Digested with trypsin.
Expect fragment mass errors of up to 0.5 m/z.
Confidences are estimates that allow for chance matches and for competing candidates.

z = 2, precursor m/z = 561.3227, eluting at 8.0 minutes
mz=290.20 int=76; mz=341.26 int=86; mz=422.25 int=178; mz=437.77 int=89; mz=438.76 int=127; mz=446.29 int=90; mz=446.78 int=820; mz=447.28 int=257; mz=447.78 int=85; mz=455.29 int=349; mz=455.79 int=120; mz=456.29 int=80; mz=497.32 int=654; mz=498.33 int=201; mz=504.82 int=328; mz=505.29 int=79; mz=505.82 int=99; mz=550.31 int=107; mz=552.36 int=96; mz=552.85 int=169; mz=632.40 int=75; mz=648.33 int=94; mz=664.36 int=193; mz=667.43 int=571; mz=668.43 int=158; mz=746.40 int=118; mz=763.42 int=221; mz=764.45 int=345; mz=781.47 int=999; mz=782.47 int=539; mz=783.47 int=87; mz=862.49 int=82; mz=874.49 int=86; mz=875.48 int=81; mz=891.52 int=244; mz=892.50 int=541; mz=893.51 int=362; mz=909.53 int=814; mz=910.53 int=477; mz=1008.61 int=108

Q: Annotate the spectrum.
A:
341.26  b3+
438.76  b8++
455.29  b4+
497.32  y4+
498.33  y4+ isotope
504.82  y9++
552.36  precursor-H2O++
667.43  y6+
668.43  y6+ isotope
763.42  y7-H2O+
764.45  y7-NH3+
781.47  y7+
782.47  y7+ isotope
891.52  y8-H2O+
892.50  y8-NH3+
893.51  y8-NH3+ isotope
909.53  y8+
910.53  y8+ isotope
1008.61  y9+

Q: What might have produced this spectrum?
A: LVQNGLHNVK
Confidence in the match: near certain
Runners-up: nothing close

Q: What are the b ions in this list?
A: b3, b4 and b8.

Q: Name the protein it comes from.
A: V-type proton ATPase subunit H (VMA13, P41807), residues 150 to 159.